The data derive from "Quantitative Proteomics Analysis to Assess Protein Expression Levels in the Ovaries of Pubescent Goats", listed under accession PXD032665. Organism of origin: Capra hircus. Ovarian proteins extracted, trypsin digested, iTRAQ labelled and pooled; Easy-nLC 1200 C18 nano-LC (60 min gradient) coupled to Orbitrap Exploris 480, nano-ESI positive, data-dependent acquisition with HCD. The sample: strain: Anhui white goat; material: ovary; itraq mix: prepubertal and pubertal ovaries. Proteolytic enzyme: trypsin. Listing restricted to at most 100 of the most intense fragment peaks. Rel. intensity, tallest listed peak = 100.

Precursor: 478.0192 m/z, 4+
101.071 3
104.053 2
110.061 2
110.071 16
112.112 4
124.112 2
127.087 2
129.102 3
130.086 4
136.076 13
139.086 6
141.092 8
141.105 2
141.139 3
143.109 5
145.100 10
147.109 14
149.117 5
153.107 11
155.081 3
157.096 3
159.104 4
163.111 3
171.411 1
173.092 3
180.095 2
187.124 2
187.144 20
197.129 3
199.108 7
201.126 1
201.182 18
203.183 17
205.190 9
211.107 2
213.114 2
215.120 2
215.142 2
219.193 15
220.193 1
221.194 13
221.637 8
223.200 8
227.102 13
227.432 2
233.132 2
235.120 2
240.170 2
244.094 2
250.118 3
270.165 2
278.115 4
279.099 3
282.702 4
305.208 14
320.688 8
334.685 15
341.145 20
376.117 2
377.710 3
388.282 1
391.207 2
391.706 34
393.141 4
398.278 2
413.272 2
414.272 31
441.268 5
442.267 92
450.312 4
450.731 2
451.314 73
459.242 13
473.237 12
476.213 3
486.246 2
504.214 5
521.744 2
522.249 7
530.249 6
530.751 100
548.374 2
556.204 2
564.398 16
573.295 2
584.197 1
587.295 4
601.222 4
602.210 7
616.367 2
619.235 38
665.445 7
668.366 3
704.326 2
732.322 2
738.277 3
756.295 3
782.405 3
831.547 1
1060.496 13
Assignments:
451.314 → y1 +K(+304.21)
564.398 → y2 +L
282.702 → y2++
665.445 → y3 +T
442.267 → b1 +(+304.21)-H
221.637 → b1++
270.165 → b2++ +P
668.366 → b3 +E
334.685 → b3++
782.405 → b4 +N
391.706 → b4++
473.237 → b5++ +Y
1060.496 → b6 +D
530.751 → b6++
587.295 → b7++ +L
831.547 → y5-H2O
521.744 → b6-H2O++
414.272 → a1
155.081 → internal-AT-H2O
173.092 → internal-AT
199.108 → internal-PE-CO
227.102 → internal-PE
341.145 → internal-PEN
393.141 → internal-NYD
619.235 → internal-PENYD
110.071 → Imm-H
136.076 → Imm-Y
305.208 → intact tag
Proposed peptides: {"(+304.21)-HPENYDLATLK(+304.21)": 0.99}
PTMs: an iTRAQ 8-plex tag on the N-terminus and an iTRAQ 8-plex tag on K11
Molecular formula: C72[13C]14H137N21[15N]2O25
Calculated mass: 1908.0566 Da
Mass error: -4.7 ppm
Explained intensity: 62%
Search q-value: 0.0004
Neutral mass: 1908.048 Da
Residues the ladder does not order: none